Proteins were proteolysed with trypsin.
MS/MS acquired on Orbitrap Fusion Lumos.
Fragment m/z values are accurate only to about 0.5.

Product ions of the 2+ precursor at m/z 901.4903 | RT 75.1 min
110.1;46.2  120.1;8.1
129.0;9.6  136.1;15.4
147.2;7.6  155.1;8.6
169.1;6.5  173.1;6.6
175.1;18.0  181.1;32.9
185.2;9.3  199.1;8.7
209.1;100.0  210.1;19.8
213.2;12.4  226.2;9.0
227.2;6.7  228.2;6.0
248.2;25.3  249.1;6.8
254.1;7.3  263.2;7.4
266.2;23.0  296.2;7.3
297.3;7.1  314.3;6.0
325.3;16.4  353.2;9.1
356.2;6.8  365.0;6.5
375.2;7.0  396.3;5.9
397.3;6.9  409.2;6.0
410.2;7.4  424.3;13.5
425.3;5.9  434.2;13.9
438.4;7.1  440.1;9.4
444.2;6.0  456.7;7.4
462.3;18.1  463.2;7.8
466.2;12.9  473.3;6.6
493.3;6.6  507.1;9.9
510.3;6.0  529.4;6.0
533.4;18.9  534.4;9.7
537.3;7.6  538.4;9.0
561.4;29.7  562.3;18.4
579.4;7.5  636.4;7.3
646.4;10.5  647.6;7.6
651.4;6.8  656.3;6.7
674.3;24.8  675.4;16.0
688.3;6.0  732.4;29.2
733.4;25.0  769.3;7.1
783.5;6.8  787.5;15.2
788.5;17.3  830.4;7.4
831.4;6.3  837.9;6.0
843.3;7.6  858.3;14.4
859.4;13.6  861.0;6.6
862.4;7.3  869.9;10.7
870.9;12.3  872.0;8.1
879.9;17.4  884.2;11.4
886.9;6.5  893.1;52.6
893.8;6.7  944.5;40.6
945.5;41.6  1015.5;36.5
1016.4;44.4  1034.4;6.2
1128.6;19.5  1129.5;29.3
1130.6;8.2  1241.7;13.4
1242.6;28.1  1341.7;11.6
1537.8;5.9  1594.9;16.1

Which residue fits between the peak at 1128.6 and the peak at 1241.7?
Gap: 113.1 | Match: leucine or isoleucine (L/I) | Residue mass: 113.1

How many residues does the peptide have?
The peptide is 17 residues long.

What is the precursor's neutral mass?
Mass (neutral) 1800.966 Da, computed as (m/z − 1.00728) × 2.

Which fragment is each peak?
209.1 b2, 944.5 y8, 1015.5 y9, 181.1 a2, 561.4 b6, 732.4 y6, 248.2 b3-H2O, 674.3 b7, 266.2 b3, 1128.6 y10, 533.4 a6, 462.3 b5, 175.1 y1, 788.5 y15-H2O++, 787.5 b8, 434.2 a5, 1241.7 y11, 646.4 a7, 830.4 y7-NH3, 473.3 y4, 444.2 b5-H2O

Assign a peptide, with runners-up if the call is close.
HAGPVVLIAPDMQNALR
Probability: 0.99

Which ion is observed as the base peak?
That's b2 at m/z 209.1, in other words the first 2 residues (HA), charge 1+.

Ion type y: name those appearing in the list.
y1, y4, y6, y8, y9, y10 and y11.

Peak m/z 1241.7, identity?
The identity of the m/z 1241.7 peak is y11: the last 11 residues (LIAPDMQNALR), charge 1+.

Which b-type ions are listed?
b2, b3, b5, b6, b7 and b8.